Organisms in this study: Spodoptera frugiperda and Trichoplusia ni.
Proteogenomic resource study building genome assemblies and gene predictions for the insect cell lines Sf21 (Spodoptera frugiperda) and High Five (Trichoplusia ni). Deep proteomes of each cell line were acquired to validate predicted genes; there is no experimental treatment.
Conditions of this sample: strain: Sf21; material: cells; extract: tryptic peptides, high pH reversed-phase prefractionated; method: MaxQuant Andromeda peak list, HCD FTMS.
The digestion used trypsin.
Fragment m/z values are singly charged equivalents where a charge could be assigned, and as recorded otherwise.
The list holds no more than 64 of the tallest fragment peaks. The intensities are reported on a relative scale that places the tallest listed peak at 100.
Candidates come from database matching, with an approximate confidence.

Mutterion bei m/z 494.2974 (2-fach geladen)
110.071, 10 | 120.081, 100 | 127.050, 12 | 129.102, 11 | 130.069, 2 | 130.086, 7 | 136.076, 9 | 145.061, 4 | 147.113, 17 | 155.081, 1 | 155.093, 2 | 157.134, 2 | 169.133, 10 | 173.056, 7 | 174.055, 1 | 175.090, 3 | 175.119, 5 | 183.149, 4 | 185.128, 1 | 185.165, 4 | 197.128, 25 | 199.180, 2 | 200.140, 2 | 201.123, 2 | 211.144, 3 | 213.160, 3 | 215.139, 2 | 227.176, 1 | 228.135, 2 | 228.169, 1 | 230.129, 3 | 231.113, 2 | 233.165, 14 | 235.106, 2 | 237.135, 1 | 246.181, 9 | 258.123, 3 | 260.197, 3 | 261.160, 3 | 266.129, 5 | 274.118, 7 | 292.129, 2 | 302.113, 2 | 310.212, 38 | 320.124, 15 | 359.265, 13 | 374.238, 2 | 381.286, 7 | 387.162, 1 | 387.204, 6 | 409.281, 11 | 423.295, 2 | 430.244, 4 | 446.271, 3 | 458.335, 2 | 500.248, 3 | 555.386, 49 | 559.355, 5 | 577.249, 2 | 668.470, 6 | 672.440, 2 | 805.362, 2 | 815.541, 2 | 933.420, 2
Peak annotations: 120.081 (immonium F), 555.386 (y5), 310.212 (int IPV), 197.128 (int PV), 147.113 (y1), 320.124 (b3), 233.165 (int FI-28), 359.265 (y3), 129.102 (y1-18), 409.281 (int PVLV), 169.133 (int PV-28), 246.181 (y2), 130.086 (y1-17), 173.056 (b2), 668.470 (y6), 185.165 (int VL-28), 183.149 (int IP-28), 145.061 (a2), 211.144 (int IP), 261.160 (int FI), 213.160 (int VL), 458.335 (y4), 302.113 (b3-18), 423.295 (int IPVL), 292.129 (a3), 815.541 (y7), 228.169 (y2-18)
Rank 1: GDFIPVLVK - 0.99
Calculated monoisotopic mass: 986.5801 Da
Matched intensity: 74%
Backbone bonds with an ion: 7 of 8
Peptide ends: one end was not made by the enzyme
Residues whose order the peaks leave open: G1-D2